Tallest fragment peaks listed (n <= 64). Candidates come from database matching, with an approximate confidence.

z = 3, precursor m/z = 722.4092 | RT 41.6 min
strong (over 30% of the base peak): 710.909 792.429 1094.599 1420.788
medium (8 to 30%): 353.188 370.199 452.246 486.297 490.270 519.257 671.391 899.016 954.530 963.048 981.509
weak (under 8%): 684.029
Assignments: int(YPTK) (490.270); y(12)^2 (792.429); y(7) (981.509); y(8) (1094.599); y(11) (1420.788)
Assignment: LQQLVYPTKLFYTFYLK (0.90)
Modifications: none
Calculated mass: 2164.1972 Da
Error: +3.9 ppm
Share of listed intensity explained: 58%
Bonds covered: 4 of 16
Neutral mass: 2164.206 Da

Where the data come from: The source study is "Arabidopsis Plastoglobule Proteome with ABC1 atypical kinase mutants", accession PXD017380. Biological source: Arabidopsis thaliana. Sample details: strain: Col-0; time: 2.5 weeks growth; medium: soil, 16 hour photoperiod. The peptides result from digestion with trypsin. Note that the instrument was Q Exactive.